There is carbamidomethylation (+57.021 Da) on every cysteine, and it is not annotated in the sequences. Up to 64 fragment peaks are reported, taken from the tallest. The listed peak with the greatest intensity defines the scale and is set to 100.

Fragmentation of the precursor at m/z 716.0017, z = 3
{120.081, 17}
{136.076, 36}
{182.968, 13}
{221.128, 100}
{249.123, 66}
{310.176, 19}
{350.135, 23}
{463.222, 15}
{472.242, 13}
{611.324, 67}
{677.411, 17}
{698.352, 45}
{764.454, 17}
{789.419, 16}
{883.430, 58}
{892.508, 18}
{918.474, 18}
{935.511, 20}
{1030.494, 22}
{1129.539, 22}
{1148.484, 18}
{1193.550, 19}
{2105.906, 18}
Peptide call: TFIFSDLEYM[+15.9949]GQSPGFYK
Estimated confidence: 90%
Theoretical neutral mass: 2144.9765 Da
Share of listed intensity explained: 69%
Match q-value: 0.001
Protein's organism: Rattus norvegicus
Peak identities: y2 (310.176), y5 (611.324), y6 (698.352), y8 (883.430), b2 (249.123), y10-CH4SO (1129.539), a2 (221.128), int FSD (350.135), int IFSD (463.222), imm. F (120.081), imm. Y (136.076)

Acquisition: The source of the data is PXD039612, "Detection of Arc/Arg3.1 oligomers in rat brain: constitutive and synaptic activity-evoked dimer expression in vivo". Organism of origin: Rattus norvegicus. The enzyme used for digestion was trypsin. Mass spectrometer: Orbitrap Exploris 480. Fragmentation method: HCD.